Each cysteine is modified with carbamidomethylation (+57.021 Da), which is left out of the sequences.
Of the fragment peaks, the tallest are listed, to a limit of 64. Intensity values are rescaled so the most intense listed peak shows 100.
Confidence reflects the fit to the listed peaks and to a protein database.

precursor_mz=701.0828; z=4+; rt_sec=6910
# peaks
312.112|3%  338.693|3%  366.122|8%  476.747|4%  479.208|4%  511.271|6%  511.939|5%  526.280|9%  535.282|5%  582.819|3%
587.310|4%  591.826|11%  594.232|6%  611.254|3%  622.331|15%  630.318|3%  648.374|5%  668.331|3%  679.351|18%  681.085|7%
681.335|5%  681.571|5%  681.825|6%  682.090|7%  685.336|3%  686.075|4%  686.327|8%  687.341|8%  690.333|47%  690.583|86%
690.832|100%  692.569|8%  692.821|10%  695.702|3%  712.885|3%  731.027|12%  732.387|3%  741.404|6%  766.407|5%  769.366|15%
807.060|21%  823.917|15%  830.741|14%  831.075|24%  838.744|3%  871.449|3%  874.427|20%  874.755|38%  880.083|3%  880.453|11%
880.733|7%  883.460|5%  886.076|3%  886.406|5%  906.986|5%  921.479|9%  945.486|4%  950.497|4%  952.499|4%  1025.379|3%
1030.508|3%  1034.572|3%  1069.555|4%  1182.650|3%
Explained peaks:
y(5)(2+): 338.693
y(12)(2+): 766.407
y(12)(3+): 511.271
y(13)(2+) +D: 823.917
y(14)(2+) +I: 880.453
y(14)(3+): 587.310
y(15)(3+) +E: 630.318
y(16)(3+) +N: 668.331
y(17)(2+) +G: 1030.508
y(17)(3+): 687.341
y(18)(3+) +M: 731.027
y(19)(3+) +D: 769.366
y(20)(3+) +L: 807.060
y(21)(3+) +A: 830.741
y(22)(3+) +M: 874.427
b(2) +(carb)-HM: 312.112
b(5) +ALD: 611.254
y(14)-H2O(2+): 871.449
b(9)-NH3: 1025.379
y(21)(3+) iso1: 831.075
y(22)(3+) iso1: 874.755
Rank 1: (carb)-HMALDMGNEIDTQNRQIDRIMEK (favoured, 75%); else none of these (outside chance, 25%)

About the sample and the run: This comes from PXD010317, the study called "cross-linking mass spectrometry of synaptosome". This sample is of Mus musculus origin. The sample: run type: fraction series; strain: C57BL/6; material: hippocampus; extract: synaptosome fraction; treatment: DSSO cross-linking; fraction: SCX fraction 17. Proteins were proteolysed with trypsin. Spectra were acquired by CID fragmentation; the instrument was LTQ Orbitrap Elite.